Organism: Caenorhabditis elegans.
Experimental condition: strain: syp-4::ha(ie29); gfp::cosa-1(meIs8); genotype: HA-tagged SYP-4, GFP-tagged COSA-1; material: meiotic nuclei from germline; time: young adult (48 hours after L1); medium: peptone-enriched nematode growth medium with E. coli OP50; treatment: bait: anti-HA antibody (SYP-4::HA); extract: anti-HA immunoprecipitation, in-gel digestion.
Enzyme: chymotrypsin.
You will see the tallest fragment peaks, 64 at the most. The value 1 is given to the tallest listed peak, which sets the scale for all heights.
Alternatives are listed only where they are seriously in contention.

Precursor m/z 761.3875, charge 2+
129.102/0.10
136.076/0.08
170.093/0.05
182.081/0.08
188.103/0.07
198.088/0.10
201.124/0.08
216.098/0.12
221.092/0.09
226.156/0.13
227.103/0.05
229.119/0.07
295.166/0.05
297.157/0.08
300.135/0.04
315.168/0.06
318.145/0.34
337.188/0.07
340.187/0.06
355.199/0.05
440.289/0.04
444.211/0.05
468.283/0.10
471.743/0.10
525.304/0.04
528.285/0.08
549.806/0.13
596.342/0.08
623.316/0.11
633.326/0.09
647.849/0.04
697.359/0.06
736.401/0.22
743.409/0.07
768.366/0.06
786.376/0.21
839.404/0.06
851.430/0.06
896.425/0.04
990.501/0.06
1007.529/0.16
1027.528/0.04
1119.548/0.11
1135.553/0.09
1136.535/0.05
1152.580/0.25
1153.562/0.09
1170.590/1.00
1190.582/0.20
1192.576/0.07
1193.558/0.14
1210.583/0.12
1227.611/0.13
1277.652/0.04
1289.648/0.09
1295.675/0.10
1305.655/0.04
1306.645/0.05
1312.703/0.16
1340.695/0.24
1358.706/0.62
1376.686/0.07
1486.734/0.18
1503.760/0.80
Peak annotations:
- 182.081: y1+
- 295.166: y2+
- 736.401: y6+
- 851.430: y7+
- 1007.529: y8+
- 697.359: y12++
- 216.098: b2+
- 315.168: b3+
- 786.376: b7+
- 471.743: b8++
- 528.285: b9++
- 1170.590: b10+
- 1227.611: b11+
- 1340.695: b12+
- 990.501: y8-NH3+
- 1119.548: y9-NH3+
- 1190.582: y10-NH3+
- 1289.648: y11-NH3+
- 1376.686: y12-NH3+
- 198.088: b2-H2O+
- 297.157: b3-H2O+
- 768.366: b7-H2O+
- 1152.580: b10-H2O+
- 1153.562: b10-NH3+
- 1210.583: b11-NH3+
- 188.103: a2+
- 1312.703: a12+
- 201.124: int(LD-CO)
- 229.119: int(LD)
- 136.076: immonium Y
Candidate: QSVAERDRLDGLY
Certainty: high
Modified residues: none | Elemental formula: C64H104N20O23 | Monoisotopic mass: 1520.7583 Da | Backbone bonds with an ion: 11 of 12 | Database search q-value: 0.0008 | Neutral mass: 1520.760 Da | Order not fixed by the main ion series: A4-E5